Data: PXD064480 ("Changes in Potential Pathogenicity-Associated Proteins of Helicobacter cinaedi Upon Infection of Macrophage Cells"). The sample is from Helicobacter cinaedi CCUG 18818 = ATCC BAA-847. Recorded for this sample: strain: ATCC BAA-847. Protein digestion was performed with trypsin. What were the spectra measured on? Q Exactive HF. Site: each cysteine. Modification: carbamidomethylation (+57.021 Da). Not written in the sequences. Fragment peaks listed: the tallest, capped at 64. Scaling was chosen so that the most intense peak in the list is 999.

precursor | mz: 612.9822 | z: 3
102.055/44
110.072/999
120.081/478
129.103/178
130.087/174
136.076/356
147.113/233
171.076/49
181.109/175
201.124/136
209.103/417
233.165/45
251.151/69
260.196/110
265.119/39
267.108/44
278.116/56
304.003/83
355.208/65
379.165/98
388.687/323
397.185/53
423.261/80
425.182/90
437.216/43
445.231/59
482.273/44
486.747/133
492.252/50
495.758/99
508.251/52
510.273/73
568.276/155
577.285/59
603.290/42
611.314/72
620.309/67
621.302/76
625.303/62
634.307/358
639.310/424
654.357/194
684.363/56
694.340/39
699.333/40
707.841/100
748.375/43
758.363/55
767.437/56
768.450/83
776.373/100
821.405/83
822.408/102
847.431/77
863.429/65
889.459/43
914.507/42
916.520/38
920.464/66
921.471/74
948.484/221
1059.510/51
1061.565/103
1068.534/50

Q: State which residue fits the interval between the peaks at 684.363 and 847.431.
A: The match is tyrosine (Y): gap 163.068, residue mass 163.063.

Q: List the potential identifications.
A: HASTLEHLTYNFYIK (prob. 0.99)

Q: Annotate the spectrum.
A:
102.06 → E immonium
110.07 → H immonium
120.08 → F immonium
129.10 → y(1)-H2O
130.09 → y(1)-NH3
136.08 → Y immonium
147.11 → y(1)
181.11 → a(2)
209.10 → b(2)
251.15 → int HL
260.20 → y(2)
265.12 → int TY
267.11 → int EH
278.12 → int YN
388.69 → b(7)^2
397.19 → b(4)
423.26 → y(3)
425.18 → int YNF
445.23 → b(8)^2
482.27 → a(5)
486.75 → b(9)-H2O^2
492.25 → b(5)-H2O
495.76 → b(9)^2
510.27 → b(5)
568.28 → b(10)-H2O^2
577.29 → b(10)^2
611.31 → a(6)
621.30 → b(6)-H2O
625.30 → b(11)-H2O^2
634.31 → b(11)^2
639.31 → b(6)
684.36 → y(5)
699.33 → b(12)-NH3^2
707.84 → b(12)^2
748.38 → a(7)
758.36 → b(7)-H2O
776.37 → b(7)
847.43 → y(6)
889.46 → b(8)
948.48 → y(7)
1061.57 → y(8)
Likely also present: KAYLESEVFIGELHAK, charge 3, m/z 612.00; its peaks: y(3) 355.21, y(6) 654.36, y(7) 767.44, b(7) 821.41, y(8) 914.51